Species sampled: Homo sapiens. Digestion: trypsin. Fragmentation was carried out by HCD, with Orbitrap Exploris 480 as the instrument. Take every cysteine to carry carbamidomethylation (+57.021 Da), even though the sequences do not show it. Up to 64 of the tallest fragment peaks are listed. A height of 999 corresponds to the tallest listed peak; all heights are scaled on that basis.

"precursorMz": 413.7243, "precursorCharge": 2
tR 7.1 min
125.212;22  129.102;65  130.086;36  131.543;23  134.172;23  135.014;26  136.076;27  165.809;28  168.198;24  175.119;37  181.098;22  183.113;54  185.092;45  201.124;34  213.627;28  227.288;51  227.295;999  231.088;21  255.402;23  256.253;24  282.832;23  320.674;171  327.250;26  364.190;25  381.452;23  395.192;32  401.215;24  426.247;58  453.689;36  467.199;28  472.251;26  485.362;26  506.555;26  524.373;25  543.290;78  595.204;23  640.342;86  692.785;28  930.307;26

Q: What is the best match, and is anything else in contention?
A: VSPAAPER
Assignment confidence: 99%

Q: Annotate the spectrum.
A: 175.119 [y1], 320.674 [y6 2+], 364.190 [y7 2+], 401.215 [y3], 472.251 [y4], 543.290 [y5], 640.342 [y6]

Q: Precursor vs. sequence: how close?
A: The error is -0.5 ppm, given a calculated m/z of 413.7245.

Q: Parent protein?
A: Cell surface glycoprotein MUC18 (MCAM, P43121), residues 348 to 355.

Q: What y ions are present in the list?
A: y1, y3, y4, y5, y6 and y7.